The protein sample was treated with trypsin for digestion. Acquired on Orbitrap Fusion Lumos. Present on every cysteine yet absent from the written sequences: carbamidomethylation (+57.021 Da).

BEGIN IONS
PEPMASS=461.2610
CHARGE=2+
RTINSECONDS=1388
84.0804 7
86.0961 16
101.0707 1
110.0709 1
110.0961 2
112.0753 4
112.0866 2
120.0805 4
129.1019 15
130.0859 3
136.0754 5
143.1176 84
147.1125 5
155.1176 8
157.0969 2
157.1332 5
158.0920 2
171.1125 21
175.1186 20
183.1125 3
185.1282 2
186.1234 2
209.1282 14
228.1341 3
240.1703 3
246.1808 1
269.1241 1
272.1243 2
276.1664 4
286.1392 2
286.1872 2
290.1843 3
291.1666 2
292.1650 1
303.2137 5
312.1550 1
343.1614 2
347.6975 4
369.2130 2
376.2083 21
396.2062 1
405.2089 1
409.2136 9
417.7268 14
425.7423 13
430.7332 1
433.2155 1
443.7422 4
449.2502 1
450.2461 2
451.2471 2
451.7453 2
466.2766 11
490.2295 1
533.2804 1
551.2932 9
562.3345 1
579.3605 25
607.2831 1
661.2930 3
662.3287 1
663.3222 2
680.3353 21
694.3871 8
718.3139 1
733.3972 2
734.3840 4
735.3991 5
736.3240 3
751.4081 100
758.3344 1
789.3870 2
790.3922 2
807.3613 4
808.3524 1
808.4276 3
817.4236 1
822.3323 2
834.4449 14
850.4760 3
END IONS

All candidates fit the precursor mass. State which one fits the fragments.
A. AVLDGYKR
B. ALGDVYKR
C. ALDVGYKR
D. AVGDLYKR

The peptide is AVGDLYKR (D).

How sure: 99%
Fragment matches: K-NH3 immonium = 84.0804, L/I immonium = 86.0961, R-NH3 immonium = 112.0866, int VG-CO = 129.1019, Y immonium = 136.0754, a2+ = 143.1176, int VG = 157.0969, y1-NH3+ = 158.0920, b2+ = 171.1125, y1+ = 175.1186, b3+ = 228.1341, int VGD = 272.1243, int GDL = 286.1392, y2-NH3+ = 286.1872, y4++ = 290.1843, int YK = 292.1650, y2+ = 303.2137, b4+ = 343.1614, y5++ = 347.6975, y6++ = 376.2083, y7++ = 425.7423, y3-NH3+ = 449.2502, y3+ = 466.2766, y4-NH3+ = 562.3345, y4+ = 579.3605, y5+ = 694.3871, y6-H2O+ = 733.3972, y6-NH3+ = 734.3840, y6+ = 751.4081, y7+ = 850.4760